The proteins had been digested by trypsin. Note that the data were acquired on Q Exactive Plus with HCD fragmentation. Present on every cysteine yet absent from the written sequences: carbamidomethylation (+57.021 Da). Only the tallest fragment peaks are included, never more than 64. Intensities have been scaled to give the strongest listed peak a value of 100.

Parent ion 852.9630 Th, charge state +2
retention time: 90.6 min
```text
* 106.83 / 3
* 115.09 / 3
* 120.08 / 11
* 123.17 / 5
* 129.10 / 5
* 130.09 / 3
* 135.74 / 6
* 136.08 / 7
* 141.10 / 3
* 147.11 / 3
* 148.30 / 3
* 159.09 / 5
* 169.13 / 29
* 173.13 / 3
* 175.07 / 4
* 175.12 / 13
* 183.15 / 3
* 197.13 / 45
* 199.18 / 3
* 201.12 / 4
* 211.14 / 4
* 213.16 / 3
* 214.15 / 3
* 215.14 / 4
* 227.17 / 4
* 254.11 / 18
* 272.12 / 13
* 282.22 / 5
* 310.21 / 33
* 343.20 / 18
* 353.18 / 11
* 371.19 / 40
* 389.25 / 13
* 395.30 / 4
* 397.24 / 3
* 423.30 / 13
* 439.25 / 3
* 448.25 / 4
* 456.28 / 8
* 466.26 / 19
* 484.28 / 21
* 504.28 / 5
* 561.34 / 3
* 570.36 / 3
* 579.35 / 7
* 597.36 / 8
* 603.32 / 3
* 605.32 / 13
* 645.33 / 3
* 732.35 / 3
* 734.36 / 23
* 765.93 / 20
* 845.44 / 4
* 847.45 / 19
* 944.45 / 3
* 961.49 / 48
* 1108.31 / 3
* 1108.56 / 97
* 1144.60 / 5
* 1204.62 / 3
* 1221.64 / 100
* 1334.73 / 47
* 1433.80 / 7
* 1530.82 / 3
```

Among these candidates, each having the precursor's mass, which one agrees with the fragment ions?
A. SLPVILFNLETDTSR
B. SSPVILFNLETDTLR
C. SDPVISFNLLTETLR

B.

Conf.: 99%
Fragment matches: 120.08 = immonium F, 169.13 = internal-PV-CO, 175.07 = b2, 175.12 = y1, 197.13 = internal-PV, 199.18 = internal-IL-CO, 213.16 = internal-VI, 215.14 = internal-TL, 227.17 = internal-IL, 254.11 = b3-H2O, 272.12 = b3, 310.21 = internal-PVI, 343.20 = a4, 353.18 = b4-H2O, 371.19 = b4, 389.25 = y3, 397.24 = internal-SPVI, 423.30 = internal-PVIL, 466.26 = b5-H2O, 484.28 = b5, 504.28 = y4, 570.36 = internal-PVILF, 579.35 = b6-H2O, 597.36 = b6, 605.32 = y5, 734.36 = y6, 765.93 = y13++, 847.45 = y7, 961.49 = y8, 1108.56 = y9, 1204.62 = y10-NH3, 1221.64 = y10, 1334.73 = y11, 1433.80 = y12